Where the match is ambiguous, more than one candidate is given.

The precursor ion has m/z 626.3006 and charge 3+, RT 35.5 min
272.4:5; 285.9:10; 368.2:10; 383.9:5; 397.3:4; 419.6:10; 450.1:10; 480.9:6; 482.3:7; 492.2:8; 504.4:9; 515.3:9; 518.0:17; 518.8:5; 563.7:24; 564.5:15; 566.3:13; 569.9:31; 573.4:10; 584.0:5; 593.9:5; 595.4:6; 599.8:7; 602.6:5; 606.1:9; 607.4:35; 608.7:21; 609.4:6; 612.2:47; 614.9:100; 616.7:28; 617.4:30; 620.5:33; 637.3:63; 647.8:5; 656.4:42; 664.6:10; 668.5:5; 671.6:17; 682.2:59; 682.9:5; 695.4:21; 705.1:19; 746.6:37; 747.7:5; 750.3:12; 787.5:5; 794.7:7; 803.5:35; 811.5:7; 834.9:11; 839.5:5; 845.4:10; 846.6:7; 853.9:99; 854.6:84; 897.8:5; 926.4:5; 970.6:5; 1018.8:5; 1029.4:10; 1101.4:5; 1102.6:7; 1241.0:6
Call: GITNEEAQHFLADFER [99%]
Monoisotopic mass: 1875.8751 Da; Precursor error: +2.6 ppm; Share of listed intensity explained: 49%; Cleavages seen: 11 of 15
Peaks accounted for: b3+ = 272.4, b4-H2O+ = 368.2, b5+ = 515.3, y8++ = 518.0, y4+ = 566.3, y14+++ = 569.9, y15+++ = 607.4, y10++ = 617.4, precursor-H2O+++ = 620.5, y5+ = 637.3, b12++ = 656.4, y11++ = 682.2, b13-H2O++ = 705.1, y12++ = 746.6, y6+ = 750.3, b14++ = 787.5, y13++ = 803.5, y14-NH3++ or y14-H2O++ = 845.4, y14++ = 853.9

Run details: The sample: organism: bioreactor sludge metagenome; material: anaerobic bioreactor sludge; extract: SDS-PAGE gel fraction, trypsin digest; method: nanoLC-MS/MS, LTQ-Orbitrap. Digestion was done with trypsin. Fragmentation technique: CID. Fragment masses are of low resolution, good to about 0.5 m/z.